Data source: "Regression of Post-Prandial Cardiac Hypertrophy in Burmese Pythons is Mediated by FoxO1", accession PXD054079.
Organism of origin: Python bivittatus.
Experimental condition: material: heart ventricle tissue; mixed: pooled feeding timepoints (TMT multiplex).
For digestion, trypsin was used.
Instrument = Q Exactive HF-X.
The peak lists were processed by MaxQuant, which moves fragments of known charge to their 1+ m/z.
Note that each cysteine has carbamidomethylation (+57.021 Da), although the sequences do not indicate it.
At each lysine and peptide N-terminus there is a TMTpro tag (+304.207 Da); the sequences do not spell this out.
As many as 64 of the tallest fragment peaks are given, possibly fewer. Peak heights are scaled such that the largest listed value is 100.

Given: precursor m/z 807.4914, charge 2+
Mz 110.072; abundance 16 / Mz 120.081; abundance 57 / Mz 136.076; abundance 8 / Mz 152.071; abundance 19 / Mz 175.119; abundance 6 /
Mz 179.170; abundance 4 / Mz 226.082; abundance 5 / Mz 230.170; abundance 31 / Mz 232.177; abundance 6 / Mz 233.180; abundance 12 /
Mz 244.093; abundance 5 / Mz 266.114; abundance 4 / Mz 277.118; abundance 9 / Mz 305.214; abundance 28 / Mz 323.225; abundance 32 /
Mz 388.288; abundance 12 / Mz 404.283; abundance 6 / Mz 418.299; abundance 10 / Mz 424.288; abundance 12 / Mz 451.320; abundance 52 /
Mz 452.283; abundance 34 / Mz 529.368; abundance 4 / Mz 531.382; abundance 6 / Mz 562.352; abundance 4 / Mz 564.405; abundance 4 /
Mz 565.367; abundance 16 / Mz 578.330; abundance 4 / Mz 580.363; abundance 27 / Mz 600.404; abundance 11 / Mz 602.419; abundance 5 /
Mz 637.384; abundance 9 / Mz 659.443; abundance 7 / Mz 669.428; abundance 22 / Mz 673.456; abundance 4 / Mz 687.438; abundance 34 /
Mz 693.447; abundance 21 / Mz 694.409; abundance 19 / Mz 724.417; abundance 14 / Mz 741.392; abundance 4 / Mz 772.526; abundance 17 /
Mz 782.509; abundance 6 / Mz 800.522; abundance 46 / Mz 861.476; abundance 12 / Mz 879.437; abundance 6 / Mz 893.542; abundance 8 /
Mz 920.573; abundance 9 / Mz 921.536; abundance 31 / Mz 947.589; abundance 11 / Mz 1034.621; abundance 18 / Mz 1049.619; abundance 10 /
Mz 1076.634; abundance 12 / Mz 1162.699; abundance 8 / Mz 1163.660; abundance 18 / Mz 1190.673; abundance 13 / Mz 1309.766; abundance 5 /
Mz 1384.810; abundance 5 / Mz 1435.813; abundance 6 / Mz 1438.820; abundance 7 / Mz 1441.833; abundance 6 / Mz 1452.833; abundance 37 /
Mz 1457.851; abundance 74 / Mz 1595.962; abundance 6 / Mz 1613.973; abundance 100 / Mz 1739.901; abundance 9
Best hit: FLENLLEK
Conf.: 99%
Mods: only the fixed ones
Elemental formula: C63[13C]14H126N12[15N]4O20
Mass error: -0.2 ppm
Bonds covered: 6 of 7
Source protein: DnaJ homolog subfamily C member 13 (DNAJC13, A0A9F5IX08)
Organism: Python bivittatus
Measured neutral mass: 1612.968 Da
Assignments:
Imm-F: 120.081
tag ion: 305.214
a1: 424.288
y1: 451.320
b1: 452.283
y2-H2O: 562.352
b2: 565.367
y2: 580.363
y3: 693.447
b3: 694.409
a5: 893.542
y5: 920.573
b5: 921.536
b6: 1034.621
y6: 1049.619
y7: 1162.699
b7: 1163.660
p: 1613.973